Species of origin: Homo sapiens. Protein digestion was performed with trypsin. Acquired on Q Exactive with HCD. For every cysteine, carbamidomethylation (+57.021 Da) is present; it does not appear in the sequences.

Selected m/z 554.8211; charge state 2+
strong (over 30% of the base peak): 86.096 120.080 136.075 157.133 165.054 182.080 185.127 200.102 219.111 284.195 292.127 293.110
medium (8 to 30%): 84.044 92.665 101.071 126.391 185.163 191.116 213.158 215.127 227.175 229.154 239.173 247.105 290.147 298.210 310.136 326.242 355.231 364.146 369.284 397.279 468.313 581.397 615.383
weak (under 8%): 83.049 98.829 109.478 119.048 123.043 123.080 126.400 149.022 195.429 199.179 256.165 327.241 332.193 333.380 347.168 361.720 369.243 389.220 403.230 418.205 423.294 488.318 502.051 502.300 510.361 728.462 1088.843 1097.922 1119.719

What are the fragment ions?
- imm Q-NH3, 84.04
- imm L/I, 86.10
- imm Q, 101.07
- imm F, 120.08
- imm Y, 136.08
- a(2), 157.13
- y(1), 182.08
- b(2), 185.13
- int(LV-CO), 185.16
- int(AF-CO), 191.12
- int(LI-CO), 199.18
- int(AQ), 200.10
- int(LV), 213.16
- int(AF), 219.11
- int(LI), 227.18
- b(3), 284.20
- int(AFA), 290.15
- y(2)-H2O, 292.13
- y(2)-NH3, 293.11
- int(LIA), 298.21
- y(2), 310.14
- int(LVL), 326.24
- int(IAF), 332.19
- int(FAQ), 347.17
- y(3)-NH3, 364.15
- a(4), 369.28
- b(4), 397.28
- int(IAFA), 403.23
- int(AFAQ), 418.21
- b(5), 510.36
- b(6), 581.40
- b(7), 728.46

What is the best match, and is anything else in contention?
ALVLIAFAQY, probability 99%

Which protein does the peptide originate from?
Albumin (ALB, P02768), residues 45 to 54.

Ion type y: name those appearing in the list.
y1 and y2.